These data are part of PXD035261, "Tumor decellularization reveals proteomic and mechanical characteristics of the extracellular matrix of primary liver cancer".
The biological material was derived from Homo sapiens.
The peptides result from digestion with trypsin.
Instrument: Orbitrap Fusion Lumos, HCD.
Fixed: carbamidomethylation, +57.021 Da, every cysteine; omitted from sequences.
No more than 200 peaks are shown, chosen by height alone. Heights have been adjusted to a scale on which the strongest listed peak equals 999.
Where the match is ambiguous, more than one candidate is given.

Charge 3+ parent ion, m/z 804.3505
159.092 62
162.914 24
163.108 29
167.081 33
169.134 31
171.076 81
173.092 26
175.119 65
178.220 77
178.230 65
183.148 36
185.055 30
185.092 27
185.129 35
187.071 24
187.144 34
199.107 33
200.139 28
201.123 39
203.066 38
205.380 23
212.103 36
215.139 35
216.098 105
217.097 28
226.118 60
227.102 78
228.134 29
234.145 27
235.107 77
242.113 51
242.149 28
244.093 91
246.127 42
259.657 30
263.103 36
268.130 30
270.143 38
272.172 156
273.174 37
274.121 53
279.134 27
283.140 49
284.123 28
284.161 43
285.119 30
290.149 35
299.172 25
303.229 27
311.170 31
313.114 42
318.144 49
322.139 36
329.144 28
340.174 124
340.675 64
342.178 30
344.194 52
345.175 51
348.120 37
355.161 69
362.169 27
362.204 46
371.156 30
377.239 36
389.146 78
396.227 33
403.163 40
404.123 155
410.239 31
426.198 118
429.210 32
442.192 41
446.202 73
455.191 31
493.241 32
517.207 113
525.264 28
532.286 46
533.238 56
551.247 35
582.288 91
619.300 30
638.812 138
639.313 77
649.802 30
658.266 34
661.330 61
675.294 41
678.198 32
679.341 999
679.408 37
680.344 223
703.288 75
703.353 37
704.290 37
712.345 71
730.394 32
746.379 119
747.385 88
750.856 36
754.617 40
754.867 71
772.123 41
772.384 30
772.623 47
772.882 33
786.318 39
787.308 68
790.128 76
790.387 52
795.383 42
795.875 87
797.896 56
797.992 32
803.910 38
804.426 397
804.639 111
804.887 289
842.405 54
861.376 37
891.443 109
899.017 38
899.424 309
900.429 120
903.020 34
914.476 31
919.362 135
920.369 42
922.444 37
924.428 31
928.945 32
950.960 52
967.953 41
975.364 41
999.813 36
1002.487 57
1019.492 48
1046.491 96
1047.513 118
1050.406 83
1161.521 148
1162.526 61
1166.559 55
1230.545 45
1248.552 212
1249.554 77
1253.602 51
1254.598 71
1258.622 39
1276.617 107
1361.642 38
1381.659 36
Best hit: NECLWTDMLSN[+0.9840]FGYPGYQSK [99%]
Chemical formula: C107H151N25O35S2
Theoretical neutral mass: 2410.0246 Da
Mass error: +2.1 ppm
Explained intensity: 45%
Bonds covered: 16 of 19
Protein's organism: Homo sapiens
Observed mass: 2410.030 Da
Peak assignments:
159.092,imm(W)
173.092,y3-NH3++
185.055,int(SN[+0.9840]-H2O)
201.123,int(LS)
203.066,int(SN[+0.9840])
216.098,a2
234.145,y2
235.107,int(N[+0.9840]F-CO)
244.093,b2
246.127,int(CL-CO)
263.103,int(N[+0.9840]F)
274.121,int(CL)
318.144,int(GYP)
340.174,y6++
340.675,y6++ M+1
344.194,y3-H2O
345.175,y3-NH3
348.120,int(TDM)
362.204,y3
403.163,int(ECL)
404.123,b3
446.202,int(PGYQ)
517.207,b4
525.264,y4
533.238,int(PGYQS)
582.288,y5
661.330,y6-H2O
675.294,a5
679.341,y6
680.344,y6 M+1
703.288,b5
704.290,b5 M+1
786.318,b6-H2O
787.308,b6-NH3
842.405,y7
899.424,y8
900.429,y8 M+1
919.362,b7
920.369,b7 M+1
1046.491,y9
1050.406,b8
1161.521,y10
1162.526,y10 M+1
1230.545,y11-H2O
1248.552,y11
1249.554,y11 M+1
1361.642,y12